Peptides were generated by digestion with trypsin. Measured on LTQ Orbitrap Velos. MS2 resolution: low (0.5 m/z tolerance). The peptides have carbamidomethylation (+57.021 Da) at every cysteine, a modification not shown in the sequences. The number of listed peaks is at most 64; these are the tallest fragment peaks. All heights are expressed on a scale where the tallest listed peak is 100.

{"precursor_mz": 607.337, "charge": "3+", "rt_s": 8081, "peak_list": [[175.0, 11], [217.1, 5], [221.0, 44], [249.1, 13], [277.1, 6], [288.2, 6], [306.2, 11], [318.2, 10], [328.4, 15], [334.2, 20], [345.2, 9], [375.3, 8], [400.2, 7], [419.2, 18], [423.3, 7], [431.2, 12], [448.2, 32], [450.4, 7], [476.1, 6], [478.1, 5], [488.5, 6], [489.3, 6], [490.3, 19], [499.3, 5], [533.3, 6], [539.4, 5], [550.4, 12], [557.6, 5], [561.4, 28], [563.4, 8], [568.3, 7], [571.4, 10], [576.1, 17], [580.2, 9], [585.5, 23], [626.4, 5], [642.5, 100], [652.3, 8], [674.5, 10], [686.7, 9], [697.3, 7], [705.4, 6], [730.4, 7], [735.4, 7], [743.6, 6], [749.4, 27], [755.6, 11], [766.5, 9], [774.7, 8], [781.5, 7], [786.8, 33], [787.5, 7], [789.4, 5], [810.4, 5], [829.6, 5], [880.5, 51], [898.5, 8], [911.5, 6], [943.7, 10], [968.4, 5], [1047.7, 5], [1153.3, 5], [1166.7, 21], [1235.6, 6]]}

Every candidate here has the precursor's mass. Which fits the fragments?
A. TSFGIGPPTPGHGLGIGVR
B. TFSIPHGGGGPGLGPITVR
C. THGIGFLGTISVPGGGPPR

B, TFSIPHGGGGPGLGPITVR. The matched b and y ions number 2 for A, 12 for B and 3 for C.

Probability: 99%
Fragment annotation:
ion	m/z
y6	642.5
a2	221.0
y17++	786.8
y5	585.5
b2	249.1
b4-H2O	431.2
y7	755.6
y1	175.0
b3-H2O	318.2
y15++	686.7
y3	375.3
b10	911.5
b14	1235.6
y4	488.5
b12++	533.3